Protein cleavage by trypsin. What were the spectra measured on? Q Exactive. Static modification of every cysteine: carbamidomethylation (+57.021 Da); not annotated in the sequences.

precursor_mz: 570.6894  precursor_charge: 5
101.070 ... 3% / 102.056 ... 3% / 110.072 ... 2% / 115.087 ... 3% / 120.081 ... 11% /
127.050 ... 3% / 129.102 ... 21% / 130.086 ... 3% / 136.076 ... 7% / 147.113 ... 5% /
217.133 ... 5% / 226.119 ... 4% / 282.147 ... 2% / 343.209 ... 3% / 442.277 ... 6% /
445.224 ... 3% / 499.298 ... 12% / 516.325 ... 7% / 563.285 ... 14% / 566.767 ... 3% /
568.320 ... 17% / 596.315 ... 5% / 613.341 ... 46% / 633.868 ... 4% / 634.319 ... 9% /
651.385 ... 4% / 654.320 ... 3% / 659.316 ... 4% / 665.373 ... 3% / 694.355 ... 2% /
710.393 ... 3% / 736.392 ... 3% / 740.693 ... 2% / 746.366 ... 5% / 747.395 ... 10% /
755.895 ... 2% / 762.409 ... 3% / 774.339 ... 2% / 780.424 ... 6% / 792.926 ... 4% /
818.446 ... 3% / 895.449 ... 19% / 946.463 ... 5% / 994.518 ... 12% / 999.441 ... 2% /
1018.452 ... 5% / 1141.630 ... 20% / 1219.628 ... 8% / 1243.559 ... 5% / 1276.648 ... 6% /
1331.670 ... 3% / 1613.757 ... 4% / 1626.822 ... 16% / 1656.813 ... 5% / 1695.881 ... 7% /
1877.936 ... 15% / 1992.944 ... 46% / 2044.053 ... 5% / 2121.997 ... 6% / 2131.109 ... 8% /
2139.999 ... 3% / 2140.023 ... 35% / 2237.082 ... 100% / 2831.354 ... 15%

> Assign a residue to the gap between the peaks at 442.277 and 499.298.
For a gap of 57.021, the match is glycine (G), with residue mass 57.021.

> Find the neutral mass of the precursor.
2848.411 Da [(m/z − 1.00728) × 5].

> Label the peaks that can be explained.
147.113 = y1 +K | 651.385 = y5 | 780.424 = y6 +E | 895.449 = y7 +D | 994.518 = y8 +V | 1219.628 = y10 +PQ | 1276.648 = y11 +G | 1877.936 = y16 | 1992.944 = y17 +D | 2140.023 = y18 +F | 2237.082 = y19 +P | 746.366 = y19+++ | 343.209 = b3 +SRV | 442.277 = b4 +V | 499.298 = b5 +G | 613.341 = b6 +N | 710.393 = b7 +P | 129.102 = y1-H2O | 130.086 = y1-NH3 | 762.409 = y6-H2O | 596.315 = b6-NH3 | 1613.757 = b15-NH3 | 226.119 = internal PQ | 101.070 = immonium Q | 102.056 = immonium E | 120.081 = immonium F

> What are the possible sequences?
  SRVVGNPFDSRTEQGPQVDETQFKK - 0.99

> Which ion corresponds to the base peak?
The signal at m/z 2237.082 corresponds to y19, namely the last 19 residues (PFDSRTEQGPQVDETQFKK), charge 1+.

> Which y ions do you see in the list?
y1, y5, y6, y7, y8, y10, y11, y16, y17, y18 and y19.